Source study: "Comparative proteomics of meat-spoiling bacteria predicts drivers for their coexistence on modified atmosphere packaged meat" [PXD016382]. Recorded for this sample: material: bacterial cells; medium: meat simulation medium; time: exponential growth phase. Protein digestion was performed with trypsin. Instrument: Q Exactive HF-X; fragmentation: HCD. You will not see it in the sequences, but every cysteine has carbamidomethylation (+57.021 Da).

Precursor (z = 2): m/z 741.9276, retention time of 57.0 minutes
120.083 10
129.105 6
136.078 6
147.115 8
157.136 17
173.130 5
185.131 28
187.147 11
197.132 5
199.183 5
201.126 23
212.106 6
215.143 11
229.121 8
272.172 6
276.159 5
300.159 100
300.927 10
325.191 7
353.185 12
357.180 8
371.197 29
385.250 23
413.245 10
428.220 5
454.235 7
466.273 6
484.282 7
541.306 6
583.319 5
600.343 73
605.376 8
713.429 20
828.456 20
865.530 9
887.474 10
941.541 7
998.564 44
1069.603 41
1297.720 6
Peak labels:
272.17 y2 +PR
385.25 y3 +I
887.47 y8
353.19 b3-NH3
466.27 b4-NH3
Top hit: QIQLISTEGQIPR (fairly high, 90%)
Chemical formula: C64H111N19O21
Calculated mass: 1481.8202 Da
Share of listed intensity explained: 9%
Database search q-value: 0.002
Neutral mass: 1481.841 Da
Stretches of unproven order: Q1-I5, S6-Q10, P12-R13